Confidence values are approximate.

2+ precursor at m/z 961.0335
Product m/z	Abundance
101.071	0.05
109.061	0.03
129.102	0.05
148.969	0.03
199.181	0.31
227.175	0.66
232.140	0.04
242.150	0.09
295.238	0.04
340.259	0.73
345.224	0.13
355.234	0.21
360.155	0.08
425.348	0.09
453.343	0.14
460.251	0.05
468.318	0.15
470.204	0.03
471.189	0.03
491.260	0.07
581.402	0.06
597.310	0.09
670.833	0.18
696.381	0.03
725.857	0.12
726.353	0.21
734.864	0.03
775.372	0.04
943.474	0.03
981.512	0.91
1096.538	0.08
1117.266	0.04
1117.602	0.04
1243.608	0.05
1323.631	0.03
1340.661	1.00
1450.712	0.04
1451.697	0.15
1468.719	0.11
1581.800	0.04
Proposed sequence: LILIQPFDPSTVHDIGR
ID confidence: 99%
Calculated monoisotopic mass: 1920.0469 Da | Bond coverage: 12 of 16 | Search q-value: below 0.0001 | From protein: Ribosome-recycling factor (frr, B2UKL9) | Measured neutral mass: 1920.052 Da
Annotated peaks:
y2	232.140
y3	345.224
y4	460.251
y5	597.310
y6	696.381
y9	981.512
y9^2+	491.260
y10	1096.538
y11	1243.608
y12	1340.661
y12^2+	670.833
y13	1468.719
y13^2+	734.864
y14	1581.800
b2	227.175
b3	340.259
b4	453.343
b5	581.402
y12-NH3	1323.631
y13-H2O	1450.712
y13-NH3	1451.697
y13-H2O^2+	725.857
y13-NH3^2+	726.353
a2	199.181
a4	425.348
int(IQ)	242.150
int(LIQ)	355.234
int(PFD)	360.155
int(ILIQ)	468.318
Imm-Q	101.071

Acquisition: The sample under study is from Akkermansia muciniphila ATCC BAA-835. Conditions of this sample: strain: MucT (ATCC BAA-835); material: cells; medium: basal medium; treatment: vehicle control; time: 21 h. Digest: trypsin. Instrument and fragmentation method: Orbitrap Exploris 480, HCD.